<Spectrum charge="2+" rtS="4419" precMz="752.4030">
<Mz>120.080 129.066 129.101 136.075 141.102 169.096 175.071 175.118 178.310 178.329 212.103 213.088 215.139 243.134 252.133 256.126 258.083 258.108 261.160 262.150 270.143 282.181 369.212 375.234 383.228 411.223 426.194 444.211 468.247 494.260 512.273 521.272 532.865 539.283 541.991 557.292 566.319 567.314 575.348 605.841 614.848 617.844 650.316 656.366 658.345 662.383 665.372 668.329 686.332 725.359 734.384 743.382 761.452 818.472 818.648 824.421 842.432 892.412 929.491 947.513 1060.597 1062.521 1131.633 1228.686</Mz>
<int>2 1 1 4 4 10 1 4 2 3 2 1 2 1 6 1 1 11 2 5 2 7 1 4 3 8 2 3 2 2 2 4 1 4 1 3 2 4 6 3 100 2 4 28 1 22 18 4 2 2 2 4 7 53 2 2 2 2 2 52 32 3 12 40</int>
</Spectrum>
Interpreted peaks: 175.118 -> y_1; 262.150 -> y_2; 375.234 -> y_3; 575.348 -> y_5; 662.383 -> y_6; 761.452 -> y_7; 818.472 -> y_8; 947.513 -> y_9; 1060.597 -> y_10; 1131.633 -> y_11; 566.319 -> y_11^2+; 1228.686 -> y_12; 614.848 -> y_12^2+; 665.372 -> y_13^2+; 175.071 -> b_2; 444.211 -> b_5; 557.292 -> b_6; 686.332 -> b_7; 842.432 -> b_9; 605.841 -> y_12-18^2+; 656.366 -> y_13-18^2+; 258.108 -> b_3-18; 426.194 -> b_5-18; 539.283 -> b_6-18; 668.329 -> b_7-18; 824.421 -> b_9-18; 141.102 -> internal PA-28; 169.096 -> internal PA; 215.139 -> internal LE-28; 243.134 -> internal LE; 252.133 -> internal TPA-18; 270.143 -> internal TPA; 282.181 -> internal PAL; 383.228 -> internal TPAL; 411.223 -> internal PALE; 468.247 -> internal PALEG; 567.314 -> internal PALEGV
Likeliest peptide: SSTPALEGVSSLLSR
Estimated probability: 0.99
Formula: C63H110N18O24
Calculated monoisotopic mass: 1502.7940 Da
Bonds covered: 12 of 14
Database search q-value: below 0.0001
Taxon: Rhodotorula toruloides
Observed mass: 1502.791 Da
Peptide ends: one end was not made by the enzyme
Order taken from the database: S11-L12

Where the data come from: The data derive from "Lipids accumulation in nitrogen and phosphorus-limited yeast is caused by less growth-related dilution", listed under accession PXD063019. Species listed for the study: Yarrowia lipolytica and Rhodotorula toruloides. Recorded for this sample: strain: IFO0880; material: cells; method: label-free data-dependent acquisition, Orbitrap Fusion Lumos. The proteins had been digested by trypsin. Fragment ions were generated by HCD.